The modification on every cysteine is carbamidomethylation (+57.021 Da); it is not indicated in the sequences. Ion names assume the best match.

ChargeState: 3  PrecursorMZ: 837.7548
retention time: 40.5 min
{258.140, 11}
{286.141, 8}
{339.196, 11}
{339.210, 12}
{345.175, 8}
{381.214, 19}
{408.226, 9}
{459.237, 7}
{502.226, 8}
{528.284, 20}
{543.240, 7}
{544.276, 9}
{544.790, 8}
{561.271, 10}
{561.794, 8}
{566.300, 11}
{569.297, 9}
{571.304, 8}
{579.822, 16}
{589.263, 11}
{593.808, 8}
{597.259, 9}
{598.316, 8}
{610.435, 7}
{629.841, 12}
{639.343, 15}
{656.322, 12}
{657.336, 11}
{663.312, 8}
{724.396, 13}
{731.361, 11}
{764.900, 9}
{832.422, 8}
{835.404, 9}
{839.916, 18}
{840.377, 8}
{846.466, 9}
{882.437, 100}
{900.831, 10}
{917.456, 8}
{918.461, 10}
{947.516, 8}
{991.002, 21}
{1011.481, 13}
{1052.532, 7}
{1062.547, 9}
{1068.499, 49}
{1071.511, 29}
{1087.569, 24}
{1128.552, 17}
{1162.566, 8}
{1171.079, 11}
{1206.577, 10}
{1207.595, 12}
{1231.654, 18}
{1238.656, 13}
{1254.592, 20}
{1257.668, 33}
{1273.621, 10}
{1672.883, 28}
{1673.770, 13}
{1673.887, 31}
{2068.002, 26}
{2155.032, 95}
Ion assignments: 258.140 is b3, 286.141 is int(DVA), 339.196 is b4-H2O, 345.175 is int(ASVS), 381.214 is y3, 502.226 is int(PEQF), 528.284 is y4, 544.276 is b11 2+, 589.263 is int(PEQFS), 593.808 is b12 2+, 663.312 is y11 2+, 731.361 is b8, 882.437 is y7, 917.456 is y16-H2O 2+, 991.002 is y17 2+, 1011.481 is y8, 1068.499 is y9, 1087.569 is b11, 1162.566 is y21-NH3 2+, 1171.079 is y21 2+, 1206.577 is y22 2+, 1254.592 is y10, 1257.668 is b13, 2068.002 is y18, 2155.032 is y19
Plausible peptides:
#1 VASVSSEALKDVAWGEPEQFSFK 0.99
Modifications: none | Chemical formula: C114H171N27O37 | Mass error: +3.8 ppm | Explained intensity: 54% | Bond coverage: 15 of 22 | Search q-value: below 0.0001 | Species: Caulobacter vibrioides

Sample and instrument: Sample origin: Caulobacter vibrioides NA1000. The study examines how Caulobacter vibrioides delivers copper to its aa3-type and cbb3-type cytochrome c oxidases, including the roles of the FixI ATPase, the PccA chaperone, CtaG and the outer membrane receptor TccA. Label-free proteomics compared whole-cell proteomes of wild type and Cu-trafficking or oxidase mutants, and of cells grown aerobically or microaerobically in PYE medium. Experimental condition: strain: NA1000; material: whole cells. Enzyme used for proteolysis: trypsin. Measurements were performed with timsTOF Pro as the instrument.